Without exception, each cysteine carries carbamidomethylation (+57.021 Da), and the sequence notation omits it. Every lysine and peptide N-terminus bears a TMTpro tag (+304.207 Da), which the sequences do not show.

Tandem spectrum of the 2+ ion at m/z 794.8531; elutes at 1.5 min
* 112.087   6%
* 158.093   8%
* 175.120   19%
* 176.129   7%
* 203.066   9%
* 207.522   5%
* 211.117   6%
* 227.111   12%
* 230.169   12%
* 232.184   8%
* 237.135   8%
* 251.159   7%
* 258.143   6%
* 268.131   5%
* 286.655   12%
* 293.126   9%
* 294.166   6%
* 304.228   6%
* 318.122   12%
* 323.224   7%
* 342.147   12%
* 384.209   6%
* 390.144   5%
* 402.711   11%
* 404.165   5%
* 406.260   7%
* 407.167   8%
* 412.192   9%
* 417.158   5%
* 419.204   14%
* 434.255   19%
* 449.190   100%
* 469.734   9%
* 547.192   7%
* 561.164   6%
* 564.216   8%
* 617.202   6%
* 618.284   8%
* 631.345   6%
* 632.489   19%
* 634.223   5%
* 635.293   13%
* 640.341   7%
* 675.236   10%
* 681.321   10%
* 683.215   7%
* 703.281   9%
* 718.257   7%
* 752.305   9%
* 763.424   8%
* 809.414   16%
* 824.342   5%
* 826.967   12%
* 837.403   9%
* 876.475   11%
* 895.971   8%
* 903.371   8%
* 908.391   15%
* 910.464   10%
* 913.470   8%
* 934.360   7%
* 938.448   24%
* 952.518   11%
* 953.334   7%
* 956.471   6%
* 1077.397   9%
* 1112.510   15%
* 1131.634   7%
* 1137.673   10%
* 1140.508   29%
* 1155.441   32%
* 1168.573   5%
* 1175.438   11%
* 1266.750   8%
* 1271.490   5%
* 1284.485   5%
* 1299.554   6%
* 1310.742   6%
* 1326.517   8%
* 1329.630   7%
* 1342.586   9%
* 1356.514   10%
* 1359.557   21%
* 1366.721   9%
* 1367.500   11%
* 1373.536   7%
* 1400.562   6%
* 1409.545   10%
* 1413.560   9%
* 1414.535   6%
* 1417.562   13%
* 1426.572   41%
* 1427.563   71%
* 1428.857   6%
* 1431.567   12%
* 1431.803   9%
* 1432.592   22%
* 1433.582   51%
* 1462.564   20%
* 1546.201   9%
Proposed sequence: ESCGVTSDNCR
Reliability: 99%
Alternatives: none found
Monoisotopic mass: 1587.6942 Da; Precursor mass error: -1.6 ppm; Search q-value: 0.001; From protein: Ribonuclease inhibitor (RNH1, P13489); Taxon: Homo sapiens; Measured neutral mass: 1587.692 Da; Stretches of unproven order: S2-C3, G4-V5, N9-C10
Annotation:
175.120 → y1
449.190 → y3
564.216 → y4
752.305 → y6
908.391 → y8
1155.441 → y10
434.255 → b1
681.321 → b3
837.403 → b5
938.448 → b6
1140.508 → b8
158.093 → y1-17
318.122 → y2-17
547.192 → y4-17
634.223 → y5-17
406.260 → a1
809.414 → a5
910.464 → a6
1112.510 → a8
258.143 → internal GVT
112.087 → imm R-17

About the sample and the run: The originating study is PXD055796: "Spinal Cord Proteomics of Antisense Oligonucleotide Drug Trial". Species sampled: Homo sapiens. Recorded for this sample: run type: fraction series; material: spinal cord tissue; extract: high-pH reversed-phase peptide fraction; fraction: 23. Proteolysis was carried out with trypsin. Mass spectrometer Orbitrap Astral, fragmentation HCD.